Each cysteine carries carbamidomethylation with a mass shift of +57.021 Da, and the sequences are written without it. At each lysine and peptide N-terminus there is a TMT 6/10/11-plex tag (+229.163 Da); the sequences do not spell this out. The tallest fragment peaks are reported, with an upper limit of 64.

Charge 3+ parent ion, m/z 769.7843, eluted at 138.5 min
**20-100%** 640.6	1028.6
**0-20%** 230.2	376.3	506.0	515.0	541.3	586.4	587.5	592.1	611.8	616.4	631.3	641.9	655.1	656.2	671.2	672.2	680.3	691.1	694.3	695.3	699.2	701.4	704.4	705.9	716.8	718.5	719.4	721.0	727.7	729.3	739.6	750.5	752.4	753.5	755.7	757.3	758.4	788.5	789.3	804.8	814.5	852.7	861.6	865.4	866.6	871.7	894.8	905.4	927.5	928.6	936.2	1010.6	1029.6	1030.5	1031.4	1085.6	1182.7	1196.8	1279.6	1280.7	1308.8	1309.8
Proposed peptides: {"ICIPTITPPPSLSDPLK": "99%"}
Monoisotopic mass: 2306.3325 Da | Mass error: -0.6 ppm | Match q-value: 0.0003 | Protein match: Ankyrin repeat domain-containing protein 12 (ANKRD12, Q6UB98) | Protein positions: 1884-1900 | Species: Homo sapiens | Precursor neutral mass: 2306.331 Da | Order not shown by the fragments: I1-I3, P4-I6, P10-L12, P15-K17
Annotated peaks:
m/z 515.0: b7^2+
m/z 586.4: y3
m/z 587.5: y3 13C
m/z 616.4: b3
m/z 631.3: y10-18^2+
m/z 640.6: y10^2+
m/z 691.1: y11^2+
m/z 701.4: y4
m/z 788.5: y5
m/z 927.5: b6
m/z 928.6: b6 13C
m/z 1028.6: b7
m/z 1029.6: b7 13C
m/z 1085.6: y8
m/z 1182.7: y9
m/z 1279.6: y10
m/z 1280.7: y10 13C

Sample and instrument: The material is from Homo sapiens. Sample details: fraction: 2. The proteins underwent trypsin digestion. Fragment spectra were generated by CID and measured on Orbitrap Fusion Lumos. Expect fragment mass errors of up to 0.5 m/z.